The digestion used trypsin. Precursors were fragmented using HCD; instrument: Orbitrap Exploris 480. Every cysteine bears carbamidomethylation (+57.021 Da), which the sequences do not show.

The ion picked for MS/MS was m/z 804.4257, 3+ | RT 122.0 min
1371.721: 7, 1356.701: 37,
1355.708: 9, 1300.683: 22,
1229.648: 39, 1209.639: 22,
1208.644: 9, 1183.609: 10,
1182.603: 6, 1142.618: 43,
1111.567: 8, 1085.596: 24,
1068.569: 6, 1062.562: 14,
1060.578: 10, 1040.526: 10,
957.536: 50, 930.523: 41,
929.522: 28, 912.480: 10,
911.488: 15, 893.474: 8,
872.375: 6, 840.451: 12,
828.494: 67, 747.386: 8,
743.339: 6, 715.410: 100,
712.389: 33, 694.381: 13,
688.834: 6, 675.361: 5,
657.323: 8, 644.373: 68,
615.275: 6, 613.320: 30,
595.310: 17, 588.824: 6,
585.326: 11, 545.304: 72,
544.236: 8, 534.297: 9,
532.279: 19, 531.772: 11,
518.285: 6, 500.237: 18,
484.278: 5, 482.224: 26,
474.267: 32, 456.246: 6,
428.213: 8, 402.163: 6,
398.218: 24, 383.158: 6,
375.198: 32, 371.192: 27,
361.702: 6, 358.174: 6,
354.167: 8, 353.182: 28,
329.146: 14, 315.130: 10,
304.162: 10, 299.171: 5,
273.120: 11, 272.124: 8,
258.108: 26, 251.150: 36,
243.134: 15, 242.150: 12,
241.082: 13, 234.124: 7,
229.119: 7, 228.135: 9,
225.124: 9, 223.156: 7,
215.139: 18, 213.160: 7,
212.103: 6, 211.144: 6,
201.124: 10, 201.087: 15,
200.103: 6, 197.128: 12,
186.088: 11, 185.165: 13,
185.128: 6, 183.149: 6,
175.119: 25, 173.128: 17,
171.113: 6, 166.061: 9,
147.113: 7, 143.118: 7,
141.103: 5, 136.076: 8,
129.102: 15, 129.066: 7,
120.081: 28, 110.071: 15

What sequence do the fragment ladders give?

Taking the precursor at m/z 804.4257 with its charge of 3+, we get a neutral mass of 2410.255 Da.

y fragments, read from the C-terminus, starting with one water and one proton (19.018):
y1 175.119: +156.101 = R
y2 304.162: +129.043 = E
y3 375.198: +71.036 = A
y4 474.267: +99.069 = V
y5 545.304: +71.037 = A
y6 644.373: +99.069 = V
y7 715.410: +71.037 = A
y8 828.494: +113.084 = L/I
y9 957.536: +129.042 = E
y10 1085.596: +128.060 = Q
y11 1142.618: +57.022 = G
y12 1229.648: +87.030 = S
y13 1300.683: +71.035 = A
y14 1371.721: +71.038 = A
Between the last y ion and the whole peptide (MH+): 1039.54 = residues not identified by this step

Start at 1.007 (a proton) and follow the b series from the N-terminus:
b2 243.134: +242.127 = a gap consistent with E + L/I, or K + N
b3 371.192: +128.058 = Q
b4 500.237: +129.045 = E
b5 613.320: +113.083 = L/I
b6 712.389: +99.069 = V
b7 840.451: +128.062 = Q
b8 911.488: +71.037 = A
b9 1040.526: +129.038 = E
b10 1111.567: +71.041 = A
b11 1182.603: +71.036 = A

These steps get as far as [gap 242.127]QELVQAEAASGQELAVAVAER, leaving the gaps open. Each L may be isoleucine.

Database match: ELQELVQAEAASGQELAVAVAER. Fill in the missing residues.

Gap 242.127 -> EL (242.127)
Whole peptide: calculated 2410.234 Da, measured 2410.255.

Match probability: 90%
Ions assigned: y1 (175.119), y2 (304.162), y3 (375.198), y4 (474.267), y5 (545.304), y6 (644.373), y7 (715.410), y8 (828.494), y9 (957.536), y10 (1085.596), y11 (1142.618), y12 (1229.648), y13 (1300.683), y14 (1371.721), b2 (243.134), b3 (371.192), b4 (500.237), b5 (613.320), b6 (712.389), b7 (840.451), b8 (911.488), b9 (1040.526), b10 (1111.567), b11 (1182.603), y3-17 (358.174), y10-17 (1068.569), y10-18^2 (534.297), b2-18 (225.124), b3-18 (353.182), b3-17 (354.167), b4-18 (482.224), b5-18 (595.310), b6-18 (694.381), b8-18 (893.474), a2 (215.139), a5 (585.326), internal AV-28 (143.118), internal AV (171.113), internal LA (185.128), internal LV-28 (185.165), internal GQ (186.088), internal QA (200.103), internal AE (201.087), internal LV (213.160), internal VQ (228.135), internal LQ (242.150), internal QE (258.108), internal AEA (272.124), internal SGQ (273.120), internal VQA (299.171), internal GQE (315.130), internal QAE (329.146), internal SGQE (402.163), internal VQAE (428.213), internal LQEL (484.278)